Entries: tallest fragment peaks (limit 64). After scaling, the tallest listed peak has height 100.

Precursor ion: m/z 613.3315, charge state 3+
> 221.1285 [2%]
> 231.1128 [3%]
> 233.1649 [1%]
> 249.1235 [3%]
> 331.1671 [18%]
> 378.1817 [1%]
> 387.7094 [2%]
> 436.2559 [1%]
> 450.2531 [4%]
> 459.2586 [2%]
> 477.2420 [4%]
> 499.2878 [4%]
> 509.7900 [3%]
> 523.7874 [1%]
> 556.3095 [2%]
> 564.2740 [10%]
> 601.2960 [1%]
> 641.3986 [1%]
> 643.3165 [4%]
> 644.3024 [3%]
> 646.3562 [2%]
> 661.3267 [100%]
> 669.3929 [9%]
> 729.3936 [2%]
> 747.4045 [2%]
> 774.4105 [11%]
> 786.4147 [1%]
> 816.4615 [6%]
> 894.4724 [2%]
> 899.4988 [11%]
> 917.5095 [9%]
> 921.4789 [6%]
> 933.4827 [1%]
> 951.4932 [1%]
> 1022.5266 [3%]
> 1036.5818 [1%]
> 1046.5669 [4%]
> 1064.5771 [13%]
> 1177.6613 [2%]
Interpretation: GLKAEGIFTFLPSSQSR
Posterior probability: 0.99
Theoretical neutral mass: 1836.9734 Da | Precursor mass error: -0.4 ppm | Share of listed intensity explained: 92% | Backbone bonds with an ion: 9 of 16 | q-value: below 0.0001 | Neutral mass: 1836.973 Da | Order taken from the database: G1-E5, S14-R17
Fragment matches: y6 (661.3267); y6++ (331.1671); b10 (1064.5771); y7 (774.4105); b9-H2O (899.4988); y5 (564.2740); b9 (917.5095); b7 (669.3929); b8 (816.4615); y8 (921.4789); b5 (499.2878); b9-H2O++ (450.2531); y4 (477.2420); b10-H2O (1046.5669); y6-H2O (643.3165); y6-NH3 (644.3024); internal FT-H2O (231.1128); internal FT (249.1235); y9 (1022.5266); b9++ (459.2586); internal FT-CO (221.1285); b11 (1177.6613); y7++ (387.7094); b6 (556.3095); a7 (641.3986); b10-H2O++ (523.7874); a10 (1036.5818)

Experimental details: Sample from Thermochaetoides thermophila. Conditions of this sample: material: purified mitochondrial complex I. Peptides were produced with trypsin as the protease. Data were collected with HCD fragmentation on Orbitrap Fusion Lumos.